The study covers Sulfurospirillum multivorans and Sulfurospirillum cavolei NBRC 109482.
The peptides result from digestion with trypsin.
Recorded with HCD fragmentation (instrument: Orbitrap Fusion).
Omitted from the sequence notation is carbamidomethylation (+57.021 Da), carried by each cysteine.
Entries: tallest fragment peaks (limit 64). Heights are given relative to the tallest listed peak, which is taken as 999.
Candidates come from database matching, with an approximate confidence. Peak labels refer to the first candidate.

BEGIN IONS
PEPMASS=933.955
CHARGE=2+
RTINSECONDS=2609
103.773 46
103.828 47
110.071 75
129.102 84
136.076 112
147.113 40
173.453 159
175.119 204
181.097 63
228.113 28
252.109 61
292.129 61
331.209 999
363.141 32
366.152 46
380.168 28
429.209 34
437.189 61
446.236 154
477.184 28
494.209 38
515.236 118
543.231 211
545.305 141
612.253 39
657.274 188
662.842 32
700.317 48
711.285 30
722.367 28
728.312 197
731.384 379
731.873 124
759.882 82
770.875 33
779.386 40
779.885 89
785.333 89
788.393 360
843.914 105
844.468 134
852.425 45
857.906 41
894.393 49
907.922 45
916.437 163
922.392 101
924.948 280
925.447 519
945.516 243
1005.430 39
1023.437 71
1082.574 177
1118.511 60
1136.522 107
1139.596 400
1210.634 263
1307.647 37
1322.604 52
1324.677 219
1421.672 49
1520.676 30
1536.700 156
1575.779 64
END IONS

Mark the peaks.
110.071 -> H immonium, 136.076 -> Y immonium, 175.119 -> y(1), 252.109 -> int. HN, 292.129 -> b(2), 331.209 -> y(3), 366.152 -> int. GGHN, 380.168 -> int. QGGH, 429.209 -> y(4)-NH3, 446.236 -> y(4), 515.236 -> a(5), 543.231 -> b(5), 545.305 -> y(5), 657.274 -> b(6), 662.842 -> y(12)^2, 700.317 -> a(7), 711.285 -> b(7)-NH3, 722.367 -> y(13)-H2O^2, 728.312 -> b(7), 731.384 -> y(6), 759.882 -> y(14)^2, 779.386 -> y(15)-H2O^2, 779.885 -> y(15)-NH3^2, 785.333 -> b(8), 788.393 -> y(15)^2, 843.914 -> y(16)-NH3^2, 844.468 -> y(7), 852.425 -> y(16)^2, 894.393 -> a(9), 922.392 -> b(9), 924.948 -> prec-H2O^2, 925.447 -> prec-NH3^2, 945.516 -> y(8), 1005.430 -> b(10)-H2O, 1023.437 -> b(10), 1082.574 -> y(9), 1118.511 -> b(11)-H2O, 1136.522 -> b(11), 1139.596 -> y(10), 1210.634 -> y(11), 1307.647 -> y(12)-NH3, 1322.604 -> b(12), 1324.677 -> y(12), 1421.672 -> b(13), 1536.700 -> b(14), 1575.779 -> y(15)

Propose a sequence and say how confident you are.
YQGGHNAGHTIWVDGVR
Estimated probability: 99%
Also possible: none found

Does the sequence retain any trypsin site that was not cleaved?
Count: 0.

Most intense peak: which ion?
The ion y(3) accounts for m/z 331.209: the last 3 residues (GVR), charge 1+.

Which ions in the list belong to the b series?
b2, b5, b6, b7, b8, b9, b10, b11, b12, b13 and b14.

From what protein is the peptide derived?
Adenylosuccinate synthetase (CFH80_09435, A0A2D3W580, Sulfurospirillum cavolei), residues 33 to 49 (other genes whose proteins hold it: 1).